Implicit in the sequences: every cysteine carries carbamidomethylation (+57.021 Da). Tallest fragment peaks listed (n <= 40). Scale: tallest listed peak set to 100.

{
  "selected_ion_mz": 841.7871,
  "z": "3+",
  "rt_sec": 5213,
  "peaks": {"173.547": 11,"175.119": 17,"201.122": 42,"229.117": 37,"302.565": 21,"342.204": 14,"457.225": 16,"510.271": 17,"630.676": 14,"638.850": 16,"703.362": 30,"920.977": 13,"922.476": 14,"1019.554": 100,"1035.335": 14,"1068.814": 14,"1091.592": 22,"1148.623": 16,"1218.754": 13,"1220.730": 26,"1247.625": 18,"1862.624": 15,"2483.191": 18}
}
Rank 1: DLIDLLKEAHQEVPSFLESIAR [90%]
Mods: none
Matched intensity: 66%
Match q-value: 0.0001
Source protein: ATP-dependent RNA helicase DED1 (ASPBRDRAFT_127254, A0A1L9UHY0)
Order not shown by the fragments: D1-L2, K7-H10, P14-A21
Ions assigned:
- y1, 175.119
- a2, 201.122
- b2, 229.117
- b3, 342.204
- b4, 457.225
- y9++, 510.271
- b11++, 638.850
- b12++, 703.362
- y16++, 920.977
- y9, 1019.554
- y19++, 1091.592
- b10, 1148.623

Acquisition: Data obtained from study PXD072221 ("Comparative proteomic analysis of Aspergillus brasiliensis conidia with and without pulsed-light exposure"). Organism: Aspergillus brasiliensis CBS 101740. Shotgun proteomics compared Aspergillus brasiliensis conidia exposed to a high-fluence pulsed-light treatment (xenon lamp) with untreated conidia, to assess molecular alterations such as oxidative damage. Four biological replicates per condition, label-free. Recorded for this sample: strain: CBS 101740; material: conidia; treatment: untreated control; dose: 0 J/cm2. Digestion was done with trypsin. Spectra were acquired on Q Exactive HF.